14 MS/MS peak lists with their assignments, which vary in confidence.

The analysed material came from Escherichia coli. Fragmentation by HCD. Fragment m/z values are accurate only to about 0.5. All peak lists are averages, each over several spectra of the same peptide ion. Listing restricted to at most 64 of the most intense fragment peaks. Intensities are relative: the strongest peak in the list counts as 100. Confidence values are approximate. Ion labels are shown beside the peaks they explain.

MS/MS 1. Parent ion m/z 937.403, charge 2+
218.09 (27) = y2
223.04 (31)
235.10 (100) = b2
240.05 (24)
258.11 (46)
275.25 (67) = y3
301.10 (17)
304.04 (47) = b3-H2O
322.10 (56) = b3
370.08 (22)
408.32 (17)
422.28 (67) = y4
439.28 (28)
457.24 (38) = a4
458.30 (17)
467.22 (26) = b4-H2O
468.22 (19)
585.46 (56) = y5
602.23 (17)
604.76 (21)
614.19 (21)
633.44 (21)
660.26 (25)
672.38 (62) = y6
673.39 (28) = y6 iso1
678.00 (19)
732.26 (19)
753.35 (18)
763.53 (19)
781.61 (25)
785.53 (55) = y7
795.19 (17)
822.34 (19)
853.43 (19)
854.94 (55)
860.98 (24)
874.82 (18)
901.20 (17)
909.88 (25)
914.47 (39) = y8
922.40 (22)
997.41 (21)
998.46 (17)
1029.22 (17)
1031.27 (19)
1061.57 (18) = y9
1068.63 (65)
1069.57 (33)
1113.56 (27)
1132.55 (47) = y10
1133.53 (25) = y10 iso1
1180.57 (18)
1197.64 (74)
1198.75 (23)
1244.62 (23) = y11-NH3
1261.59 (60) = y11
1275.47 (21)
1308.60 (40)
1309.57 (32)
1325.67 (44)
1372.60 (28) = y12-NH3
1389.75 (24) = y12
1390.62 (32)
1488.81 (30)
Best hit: SM[Oxidation]SYQEAM[Oxidation]ELSYFGAK
Assignment confidence: 99%

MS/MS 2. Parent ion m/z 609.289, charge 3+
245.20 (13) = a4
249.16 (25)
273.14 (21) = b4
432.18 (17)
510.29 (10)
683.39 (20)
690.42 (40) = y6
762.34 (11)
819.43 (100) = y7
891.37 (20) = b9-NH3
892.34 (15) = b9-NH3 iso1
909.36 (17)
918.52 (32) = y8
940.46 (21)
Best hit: SGGAWMGNFVEQSTLNK
Assignment confidence: 90%

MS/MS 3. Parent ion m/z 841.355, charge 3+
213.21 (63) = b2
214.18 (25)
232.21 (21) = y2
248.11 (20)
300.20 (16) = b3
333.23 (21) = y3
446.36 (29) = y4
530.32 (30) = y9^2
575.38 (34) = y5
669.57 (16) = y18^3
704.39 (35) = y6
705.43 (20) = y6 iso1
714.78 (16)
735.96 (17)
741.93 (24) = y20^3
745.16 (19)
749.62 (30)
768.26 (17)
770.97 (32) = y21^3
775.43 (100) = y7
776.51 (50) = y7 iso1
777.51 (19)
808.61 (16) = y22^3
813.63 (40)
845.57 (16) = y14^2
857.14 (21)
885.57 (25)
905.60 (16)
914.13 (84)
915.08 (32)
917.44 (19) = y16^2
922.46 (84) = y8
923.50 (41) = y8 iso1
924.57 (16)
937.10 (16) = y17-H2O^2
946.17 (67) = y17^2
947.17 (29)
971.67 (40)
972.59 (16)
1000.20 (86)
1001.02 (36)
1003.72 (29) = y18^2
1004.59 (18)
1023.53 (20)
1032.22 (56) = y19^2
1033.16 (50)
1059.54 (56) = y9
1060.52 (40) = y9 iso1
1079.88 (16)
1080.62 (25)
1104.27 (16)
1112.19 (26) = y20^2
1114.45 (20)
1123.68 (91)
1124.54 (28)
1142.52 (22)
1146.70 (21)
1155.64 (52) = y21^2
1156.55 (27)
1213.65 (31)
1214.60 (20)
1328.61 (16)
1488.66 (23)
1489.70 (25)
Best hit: VLSC[Carbamidomethyl]GN[Deamidated]GGSHC[Carbamidomethyl]DAM[Oxidation]HFAEELTGR
Assignment confidence: 99%

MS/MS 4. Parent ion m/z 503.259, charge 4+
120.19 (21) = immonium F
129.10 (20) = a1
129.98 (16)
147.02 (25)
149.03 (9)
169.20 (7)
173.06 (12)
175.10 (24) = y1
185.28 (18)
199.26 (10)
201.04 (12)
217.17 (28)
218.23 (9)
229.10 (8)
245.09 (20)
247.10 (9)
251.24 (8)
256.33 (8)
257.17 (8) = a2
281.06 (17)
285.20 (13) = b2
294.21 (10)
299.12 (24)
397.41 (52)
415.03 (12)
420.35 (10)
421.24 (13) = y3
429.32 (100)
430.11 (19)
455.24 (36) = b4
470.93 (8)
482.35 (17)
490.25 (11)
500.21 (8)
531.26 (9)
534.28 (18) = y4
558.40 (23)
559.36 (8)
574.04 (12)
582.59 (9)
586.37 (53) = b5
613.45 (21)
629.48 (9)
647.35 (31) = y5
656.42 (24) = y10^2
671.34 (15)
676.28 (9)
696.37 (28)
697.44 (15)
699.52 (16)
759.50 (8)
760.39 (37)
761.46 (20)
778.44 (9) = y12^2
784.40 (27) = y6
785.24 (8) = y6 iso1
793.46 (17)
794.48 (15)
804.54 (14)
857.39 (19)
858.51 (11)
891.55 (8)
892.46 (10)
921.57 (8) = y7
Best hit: RQIGMIFQDHHLLMDR
Assignment confidence: 99%

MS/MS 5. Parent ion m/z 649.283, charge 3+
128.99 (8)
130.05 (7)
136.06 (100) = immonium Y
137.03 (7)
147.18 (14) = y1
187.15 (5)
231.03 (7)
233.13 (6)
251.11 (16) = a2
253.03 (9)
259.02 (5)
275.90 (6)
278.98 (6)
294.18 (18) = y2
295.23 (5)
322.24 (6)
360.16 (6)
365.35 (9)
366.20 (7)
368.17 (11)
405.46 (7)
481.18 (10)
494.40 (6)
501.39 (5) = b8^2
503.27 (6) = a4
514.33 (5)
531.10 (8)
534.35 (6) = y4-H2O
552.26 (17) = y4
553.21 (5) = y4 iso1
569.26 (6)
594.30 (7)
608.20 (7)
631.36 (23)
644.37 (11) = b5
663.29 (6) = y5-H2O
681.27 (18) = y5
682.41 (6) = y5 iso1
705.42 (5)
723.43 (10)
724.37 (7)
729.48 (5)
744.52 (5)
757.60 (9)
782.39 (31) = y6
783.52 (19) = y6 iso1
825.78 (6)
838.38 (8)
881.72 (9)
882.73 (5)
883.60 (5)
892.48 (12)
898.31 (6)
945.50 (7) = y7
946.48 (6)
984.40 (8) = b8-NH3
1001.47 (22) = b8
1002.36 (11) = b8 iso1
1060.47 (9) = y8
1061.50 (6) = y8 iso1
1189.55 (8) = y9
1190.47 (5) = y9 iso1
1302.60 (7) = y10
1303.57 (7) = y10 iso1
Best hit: YDN[Deamidated]HLLEDYTEEEFK
Assignment confidence: 99%

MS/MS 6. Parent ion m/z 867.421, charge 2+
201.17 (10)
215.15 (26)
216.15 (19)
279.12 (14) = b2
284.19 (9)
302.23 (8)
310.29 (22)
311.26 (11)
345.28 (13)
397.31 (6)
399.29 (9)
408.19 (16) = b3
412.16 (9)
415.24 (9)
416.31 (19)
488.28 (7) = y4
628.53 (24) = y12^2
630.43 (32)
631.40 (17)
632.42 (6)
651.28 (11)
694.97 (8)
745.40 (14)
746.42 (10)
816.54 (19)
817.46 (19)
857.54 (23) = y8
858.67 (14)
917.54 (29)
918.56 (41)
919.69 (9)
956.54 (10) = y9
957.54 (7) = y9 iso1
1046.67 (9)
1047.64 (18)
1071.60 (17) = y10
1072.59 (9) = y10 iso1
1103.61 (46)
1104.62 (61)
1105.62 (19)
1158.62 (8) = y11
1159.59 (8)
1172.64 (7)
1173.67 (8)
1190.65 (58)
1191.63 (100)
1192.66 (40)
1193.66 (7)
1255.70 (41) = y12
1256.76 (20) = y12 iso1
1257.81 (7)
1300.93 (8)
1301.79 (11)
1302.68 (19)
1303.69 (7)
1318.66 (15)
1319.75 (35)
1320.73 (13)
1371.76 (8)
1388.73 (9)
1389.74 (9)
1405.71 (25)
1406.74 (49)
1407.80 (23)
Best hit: YDEAPSN[Deamidated]VAQAVIEAR
Assignment confidence: 90%

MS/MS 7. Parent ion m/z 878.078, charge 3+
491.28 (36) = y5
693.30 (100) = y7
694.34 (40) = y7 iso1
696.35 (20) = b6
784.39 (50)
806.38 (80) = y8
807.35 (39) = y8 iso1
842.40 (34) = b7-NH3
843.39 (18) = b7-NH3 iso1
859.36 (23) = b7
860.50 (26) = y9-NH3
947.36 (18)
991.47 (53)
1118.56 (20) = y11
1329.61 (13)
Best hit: TYNFGLYPAGDEWQLALSDGETGK
Assignment confidence: 90%

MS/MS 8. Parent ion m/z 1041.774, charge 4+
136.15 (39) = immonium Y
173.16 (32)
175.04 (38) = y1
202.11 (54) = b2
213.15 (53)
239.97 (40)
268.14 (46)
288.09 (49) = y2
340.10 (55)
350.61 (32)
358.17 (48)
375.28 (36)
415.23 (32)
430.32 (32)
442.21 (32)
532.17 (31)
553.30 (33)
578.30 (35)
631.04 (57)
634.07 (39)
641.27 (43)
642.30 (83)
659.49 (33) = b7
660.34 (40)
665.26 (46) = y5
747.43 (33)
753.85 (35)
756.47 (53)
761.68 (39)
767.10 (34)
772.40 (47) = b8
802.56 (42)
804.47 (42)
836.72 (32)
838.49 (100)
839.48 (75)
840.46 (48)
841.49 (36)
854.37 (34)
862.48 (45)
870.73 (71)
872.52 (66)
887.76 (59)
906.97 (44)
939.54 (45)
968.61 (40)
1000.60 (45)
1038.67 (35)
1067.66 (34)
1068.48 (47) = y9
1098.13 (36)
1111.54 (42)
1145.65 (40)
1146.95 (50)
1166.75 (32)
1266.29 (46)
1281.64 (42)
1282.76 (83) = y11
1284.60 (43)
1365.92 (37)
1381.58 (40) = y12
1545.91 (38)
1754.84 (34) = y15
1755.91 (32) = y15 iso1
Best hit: SNVTEGALVQNGQATALATVQQLDPIYVDVTQSSN[Deamidated]DFLR
Assignment confidence: 50%
Alternatives: SN[Deamidated]VTEGALVQNGQATALATVQQLDPIYVDVTQSSNDFLR, 30%; SNVTEGALVQN[Deamidated]GQATALATVQQLDPIYVDVTQSSNDFLR, 5%
The fragments leave the site open.

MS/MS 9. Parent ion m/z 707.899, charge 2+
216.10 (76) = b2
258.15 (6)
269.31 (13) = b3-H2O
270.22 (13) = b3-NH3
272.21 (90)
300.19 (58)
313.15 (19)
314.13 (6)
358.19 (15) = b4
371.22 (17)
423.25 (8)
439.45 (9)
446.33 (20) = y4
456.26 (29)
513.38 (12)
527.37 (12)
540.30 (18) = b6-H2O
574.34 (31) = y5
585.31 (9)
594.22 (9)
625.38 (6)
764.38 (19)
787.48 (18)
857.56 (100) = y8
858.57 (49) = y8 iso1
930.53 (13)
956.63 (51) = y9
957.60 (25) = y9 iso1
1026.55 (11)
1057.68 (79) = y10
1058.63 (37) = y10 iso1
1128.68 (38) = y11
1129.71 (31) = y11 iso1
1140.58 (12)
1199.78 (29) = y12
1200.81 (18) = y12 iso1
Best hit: TNAATVAVIQDALK
Assignment confidence: 99%

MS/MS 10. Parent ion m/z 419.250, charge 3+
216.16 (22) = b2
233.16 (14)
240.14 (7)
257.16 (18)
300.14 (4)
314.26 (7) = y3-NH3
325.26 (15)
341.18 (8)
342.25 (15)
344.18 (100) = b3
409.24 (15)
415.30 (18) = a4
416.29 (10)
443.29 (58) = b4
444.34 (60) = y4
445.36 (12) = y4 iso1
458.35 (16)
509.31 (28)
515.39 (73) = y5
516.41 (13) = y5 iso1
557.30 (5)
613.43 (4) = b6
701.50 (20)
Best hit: TNQVLGQALLAK
Assignment confidence: 99%

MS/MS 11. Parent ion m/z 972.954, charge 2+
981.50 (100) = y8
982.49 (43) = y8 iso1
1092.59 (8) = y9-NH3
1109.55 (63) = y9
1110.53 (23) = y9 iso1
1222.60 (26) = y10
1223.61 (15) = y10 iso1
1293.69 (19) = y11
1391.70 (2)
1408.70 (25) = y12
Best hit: YEMLDAIQPQMATMFR
Assignment confidence: 90%

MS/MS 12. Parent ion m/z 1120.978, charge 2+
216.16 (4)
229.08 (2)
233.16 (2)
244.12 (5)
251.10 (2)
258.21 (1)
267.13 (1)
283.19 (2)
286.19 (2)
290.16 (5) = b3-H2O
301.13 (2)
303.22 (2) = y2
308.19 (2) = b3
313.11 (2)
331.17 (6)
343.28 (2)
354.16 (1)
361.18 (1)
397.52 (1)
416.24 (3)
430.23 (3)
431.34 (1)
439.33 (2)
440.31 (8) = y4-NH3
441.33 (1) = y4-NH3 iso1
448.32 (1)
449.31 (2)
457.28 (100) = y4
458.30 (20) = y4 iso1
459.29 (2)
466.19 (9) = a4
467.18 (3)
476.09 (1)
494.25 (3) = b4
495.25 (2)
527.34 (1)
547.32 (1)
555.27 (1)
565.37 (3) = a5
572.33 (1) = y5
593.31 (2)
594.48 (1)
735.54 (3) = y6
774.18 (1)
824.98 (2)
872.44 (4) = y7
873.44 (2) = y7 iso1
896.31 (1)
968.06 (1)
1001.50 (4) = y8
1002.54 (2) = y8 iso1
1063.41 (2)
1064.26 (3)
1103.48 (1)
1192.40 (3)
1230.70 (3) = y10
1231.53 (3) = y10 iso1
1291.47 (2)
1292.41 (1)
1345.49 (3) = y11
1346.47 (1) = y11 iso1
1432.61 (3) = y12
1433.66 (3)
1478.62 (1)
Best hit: YSGWVESSDNDEHYDPGKR
Assignment confidence: 99%

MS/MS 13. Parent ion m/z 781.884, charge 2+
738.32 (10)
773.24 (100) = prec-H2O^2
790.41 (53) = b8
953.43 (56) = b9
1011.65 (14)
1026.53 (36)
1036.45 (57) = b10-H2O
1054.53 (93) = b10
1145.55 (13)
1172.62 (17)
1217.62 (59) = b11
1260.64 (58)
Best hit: RYPSAGSAYTYAQK
Assignment confidence: 90%

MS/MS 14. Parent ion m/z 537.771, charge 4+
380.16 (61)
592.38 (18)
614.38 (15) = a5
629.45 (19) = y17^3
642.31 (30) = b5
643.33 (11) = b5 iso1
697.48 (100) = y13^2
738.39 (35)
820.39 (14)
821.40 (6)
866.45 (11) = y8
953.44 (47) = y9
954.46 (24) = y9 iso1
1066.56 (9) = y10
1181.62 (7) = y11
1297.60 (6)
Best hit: YVELHIPDDISEPHLGEGK
Assignment confidence: 90%